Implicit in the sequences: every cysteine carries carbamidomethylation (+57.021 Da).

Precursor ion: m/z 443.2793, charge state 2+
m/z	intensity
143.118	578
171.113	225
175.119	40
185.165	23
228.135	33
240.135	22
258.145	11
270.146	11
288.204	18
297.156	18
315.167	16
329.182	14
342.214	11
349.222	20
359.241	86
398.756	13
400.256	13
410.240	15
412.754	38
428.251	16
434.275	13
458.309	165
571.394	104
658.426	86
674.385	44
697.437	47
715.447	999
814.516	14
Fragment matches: y1 +R at 175.119 | y2 +L at 288.204 | y3 +A at 359.241 | y4 +V at 458.309 | y5 +L at 571.394 | y6 +S at 658.426 | y7 +G at 715.447 | y8 +V at 814.516 | b2 +AV at 171.113 | b3 +G at 228.135 | b4 +S at 315.167 | b5 +L at 428.251 | y3-NH3 at 342.214 | y7-H2O at 697.437 | y7-H2O++ at 349.222 | y8-H2O++ at 398.756 | b4-H2O at 297.156 | b5-H2O at 410.240 | a2 at 143.118 | a5 at 400.256 | precursor-H2O++ at 434.275 | int(GSL-H2O) at 240.135 | int(GSL) at 258.145
Top hit: AVGSLVALR [very strong, 99%]
Calculated monoisotopic mass: 884.5444 Da
Error: -0.3 ppm
Intensity explained: 95%
Bonds covered: 8 of 8
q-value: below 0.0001
Taxon: Ferrimicrobium acidiphilum
Observed mass: 884.544 Da
Residues the ladder does not order: none

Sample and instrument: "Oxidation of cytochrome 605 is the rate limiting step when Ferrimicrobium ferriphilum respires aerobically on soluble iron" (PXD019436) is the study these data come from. The biological source of the sample is Ferrimicrobium acidiphilum DSM 19497. Sample details: strain: DSM 19497; material: cells. The protease used was trypsin. How were the spectra acquired? On Orbitrap Fusion, using HCD.